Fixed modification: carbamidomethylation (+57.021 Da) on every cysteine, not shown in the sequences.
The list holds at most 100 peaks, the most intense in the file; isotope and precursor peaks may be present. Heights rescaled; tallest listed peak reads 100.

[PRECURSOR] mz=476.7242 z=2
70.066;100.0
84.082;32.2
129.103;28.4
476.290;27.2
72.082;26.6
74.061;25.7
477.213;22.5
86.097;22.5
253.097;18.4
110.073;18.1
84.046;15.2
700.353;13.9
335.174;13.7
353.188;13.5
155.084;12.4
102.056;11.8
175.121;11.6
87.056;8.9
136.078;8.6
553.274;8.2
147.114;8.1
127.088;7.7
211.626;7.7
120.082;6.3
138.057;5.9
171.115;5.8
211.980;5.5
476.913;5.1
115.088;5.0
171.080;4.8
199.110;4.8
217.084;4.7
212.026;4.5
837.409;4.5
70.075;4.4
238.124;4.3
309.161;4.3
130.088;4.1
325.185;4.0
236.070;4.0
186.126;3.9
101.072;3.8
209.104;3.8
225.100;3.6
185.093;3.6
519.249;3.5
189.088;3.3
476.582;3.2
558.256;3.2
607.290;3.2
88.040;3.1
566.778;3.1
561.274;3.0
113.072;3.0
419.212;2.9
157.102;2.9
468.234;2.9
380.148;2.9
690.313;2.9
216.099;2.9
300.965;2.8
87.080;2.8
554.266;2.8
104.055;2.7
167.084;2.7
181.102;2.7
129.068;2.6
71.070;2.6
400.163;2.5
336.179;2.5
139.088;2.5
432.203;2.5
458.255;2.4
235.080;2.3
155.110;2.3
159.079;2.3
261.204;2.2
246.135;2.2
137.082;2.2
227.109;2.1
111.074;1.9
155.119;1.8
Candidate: DHFQYSR - doubtful
Measured neutral mass: 951.434 Da
Peak annotations: immonium Q-NH3 84.046, a(1) 88.040, immonium Q 101.072, immonium H 110.073, immonium F 120.082, immonium Y 136.078, immonium Y iso1 137.082, y(1) 175.121, a(2) 225.100, b(2)-H2O 235.080, b(2) 253.097, b(3) 400.163, y(6)++ 419.212, y(4) 553.274, y(5) 700.353, y(6) 837.409

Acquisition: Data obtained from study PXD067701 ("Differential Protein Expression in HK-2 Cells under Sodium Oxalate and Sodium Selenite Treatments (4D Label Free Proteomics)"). Sample source (organism): Homo sapiens. The sample was digested using trypsin. The peptide ions were fragmented by HCD; the mass spectrometer was Q Exactive.